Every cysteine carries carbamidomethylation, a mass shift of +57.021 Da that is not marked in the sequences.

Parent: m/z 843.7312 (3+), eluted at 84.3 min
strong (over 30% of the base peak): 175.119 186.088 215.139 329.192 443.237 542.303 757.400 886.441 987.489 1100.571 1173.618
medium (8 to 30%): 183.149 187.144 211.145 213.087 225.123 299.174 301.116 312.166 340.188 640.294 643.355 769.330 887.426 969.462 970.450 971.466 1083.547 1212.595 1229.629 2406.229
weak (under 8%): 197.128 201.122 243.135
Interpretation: ANDPLEEGMETLELTENTVNPGR - almost certain
Mods: none
Molecular formula: C104H169N29O42S
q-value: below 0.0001
Protein: Ribosomal protein S6 kinase (DPMN_015998, A0A9D4N8U9)
Location: 37-59
Protein's organism: Dreissena polymorpha
Precursor neutral mass: 2528.172 Da
Order not shown by the fragments: A1-N2, P4-E6, G8-L12, P21-G22
Ion assignments:
y3 329.192
y7 757.400
y9 987.489
y4 443.237
b2 186.088
y1 175.119
y5 542.303
y8 886.441
internal TL 215.139
y10 1100.571
internal PLE 340.188
y6 643.355
y3-NH3 312.166
y11-NH3 1212.595
internal TL-CO 187.144
y11 1229.629
internal PL 211.145
internal DP 213.087
internal PL-CO 183.149
b3 301.116
y10-NH3 1083.547
internal LE-H2O 225.123
y9-NH3 970.450
b6 640.294
b7 769.330
internal LE 243.135
internal TV 201.122
internal TL-H2O 197.128

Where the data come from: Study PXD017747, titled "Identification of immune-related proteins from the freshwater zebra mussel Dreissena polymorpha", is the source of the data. In terms of species, the sample is from Dreissena polymorpha. Peptides were produced with trypsin as the protease. Measurements were performed with Q Exactive HF as the instrument.